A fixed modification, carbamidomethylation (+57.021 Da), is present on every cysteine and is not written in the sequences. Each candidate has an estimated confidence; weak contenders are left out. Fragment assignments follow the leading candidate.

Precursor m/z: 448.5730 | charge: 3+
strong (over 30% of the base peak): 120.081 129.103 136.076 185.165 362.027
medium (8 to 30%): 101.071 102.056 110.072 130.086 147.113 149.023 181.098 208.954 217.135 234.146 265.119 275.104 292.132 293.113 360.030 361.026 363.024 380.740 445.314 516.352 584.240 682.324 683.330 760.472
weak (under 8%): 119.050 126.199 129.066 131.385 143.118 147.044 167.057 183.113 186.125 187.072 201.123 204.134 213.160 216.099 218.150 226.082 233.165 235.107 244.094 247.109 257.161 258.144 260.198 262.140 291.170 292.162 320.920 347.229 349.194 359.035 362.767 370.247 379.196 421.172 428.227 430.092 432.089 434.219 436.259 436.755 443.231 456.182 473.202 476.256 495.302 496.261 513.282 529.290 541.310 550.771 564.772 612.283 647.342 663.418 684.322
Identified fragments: 147.113 -> y1, 260.198 -> y2, 445.314 -> y4, 516.352 -> y5, 663.418 -> y6, 760.472 -> y7, 380.740 -> y7++, 293.113 -> b2, 456.182 -> b3, 584.240 -> b4, 129.103 -> y1-H2O, 130.086 -> y1-NH3, 436.259 -> y8-NH3++, 275.104 -> b2-H2O, 265.119 -> a2, 129.066 -> int AG, 186.125 -> int GK, 257.161 -> int AGK, 292.132 -> int YQ, 370.247 -> int AGKI, 421.172 -> int EYQ, 101.071 -> immonium Q, 102.056 -> immonium E, 120.081 -> immonium F, 136.076 -> immonium Y
Likeliest peptide: YEYQPFAGKIK
Confidence: 0.99
Matched intensity: 56%
Bond coverage: 8 of 10
From protein: WD repeat-containing protein 1 (WDR1, O75083)
Residues: 96-106
Protein's organism: Homo sapiens
Neutral mass: 1342.697 Da
Stretches of unproven order: Y1-E2, G8-K9

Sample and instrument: The sample was prepared from Homo sapiens. Sample details: method: Q Exactive, LC-MS/MS. The proteins underwent trypsin digestion. The data were collected using HCD fragmentation.